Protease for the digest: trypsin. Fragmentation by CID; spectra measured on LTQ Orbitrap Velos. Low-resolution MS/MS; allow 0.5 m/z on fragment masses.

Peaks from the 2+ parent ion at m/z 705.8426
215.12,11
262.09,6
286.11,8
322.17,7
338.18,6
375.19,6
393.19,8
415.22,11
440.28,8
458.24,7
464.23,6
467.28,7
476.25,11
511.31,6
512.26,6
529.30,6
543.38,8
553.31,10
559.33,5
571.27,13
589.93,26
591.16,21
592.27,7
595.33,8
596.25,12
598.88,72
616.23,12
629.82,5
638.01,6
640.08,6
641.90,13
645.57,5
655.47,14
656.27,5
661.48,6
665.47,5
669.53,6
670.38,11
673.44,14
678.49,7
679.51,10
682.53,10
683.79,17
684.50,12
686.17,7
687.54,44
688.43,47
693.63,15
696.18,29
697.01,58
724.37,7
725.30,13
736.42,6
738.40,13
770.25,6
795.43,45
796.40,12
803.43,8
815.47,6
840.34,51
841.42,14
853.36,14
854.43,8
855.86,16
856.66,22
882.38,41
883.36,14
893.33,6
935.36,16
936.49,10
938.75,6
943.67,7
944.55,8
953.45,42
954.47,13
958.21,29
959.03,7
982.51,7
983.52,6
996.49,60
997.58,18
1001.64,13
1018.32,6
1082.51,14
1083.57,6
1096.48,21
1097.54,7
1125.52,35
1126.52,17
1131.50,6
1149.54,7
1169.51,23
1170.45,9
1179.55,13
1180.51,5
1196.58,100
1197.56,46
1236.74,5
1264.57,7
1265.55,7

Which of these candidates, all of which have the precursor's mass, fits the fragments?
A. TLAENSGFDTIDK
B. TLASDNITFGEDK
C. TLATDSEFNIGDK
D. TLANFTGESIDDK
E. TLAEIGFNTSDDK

A.

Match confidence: 0.99
Matched peaks: 215.12 -> b(2) | 262.09 -> y(2) | 286.11 -> b(3) | 375.19 -> y(3) | 415.22 -> b(4) | 458.24 -> y(4)-H2O | 476.25 -> y(4) | 511.31 -> b(5)-H2O | 529.30 -> b(5) | 598.88 -> y(11)^2 | 616.23 -> b(6) | 655.47 -> y(12)^2 | 673.44 -> b(7) | 697.01 -> prec-H2O^2 | 738.40 -> y(6) | 795.43 -> y(7) | 796.40 -> y(7) M+1 | 803.43 -> b(8)-NH3 | 882.38 -> y(8) | 883.36 -> y(8) M+1 | 935.36 -> b(9) | 936.49 -> b(9) M+1 | 996.49 -> y(9) | 997.58 -> y(9) M+1 | 1125.52 -> y(10) | 1126.52 -> y(10) M+1 | 1131.50 -> b(11)-H2O | 1149.54 -> b(11) | 1179.55 -> y(11)-NH3 | 1180.51 -> y(11)-NH3 M+1 | 1196.58 -> y(11) | 1197.56 -> y(11) M+1 | 1264.57 -> b(12) | 1265.55 -> b(12) M+1